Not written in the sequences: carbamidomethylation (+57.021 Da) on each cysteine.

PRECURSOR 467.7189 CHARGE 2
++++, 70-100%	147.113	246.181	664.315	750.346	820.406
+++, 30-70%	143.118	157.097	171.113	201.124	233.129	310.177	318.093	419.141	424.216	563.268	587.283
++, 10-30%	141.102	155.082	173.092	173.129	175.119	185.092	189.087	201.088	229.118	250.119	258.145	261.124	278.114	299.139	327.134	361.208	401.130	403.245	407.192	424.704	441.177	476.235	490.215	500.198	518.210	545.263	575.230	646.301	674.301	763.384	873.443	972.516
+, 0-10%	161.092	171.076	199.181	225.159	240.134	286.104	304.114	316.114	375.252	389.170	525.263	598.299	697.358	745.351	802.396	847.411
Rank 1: SPYYNYK
ID confidence: 99%
Other possibilities: nothing close
Modified residues: none; Molecular formula: C45H59N9O13; Monoisotopic mass: 933.4232 Da; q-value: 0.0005; Source protein: Di-N-acetylchitobiase (CTBS, F6TSN2); Species: Equus caballus
Ion assignments: 147.113 = y1, 310.177 = y2, 424.216 = y3, 587.283 = y4, 750.346 = y5, 185.092 = b2, 407.192 = y3-NH3, 157.097 = a2, 441.177 = YYN internal
Apparently also in the isolation window: LGVTSDDVK/2 at m/z 467.25, with 171.113 = b2, 246.181 = y2, 361.208 = y3, 476.235 = y4, 563.268 = y5, 664.315 = y6, 763.384 = y7, 820.406 = y8

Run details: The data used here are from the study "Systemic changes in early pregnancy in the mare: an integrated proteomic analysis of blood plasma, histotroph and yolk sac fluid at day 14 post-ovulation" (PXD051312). This one is from Equus caballus. Protease: trypsin. Acquired with HCD fragmentation.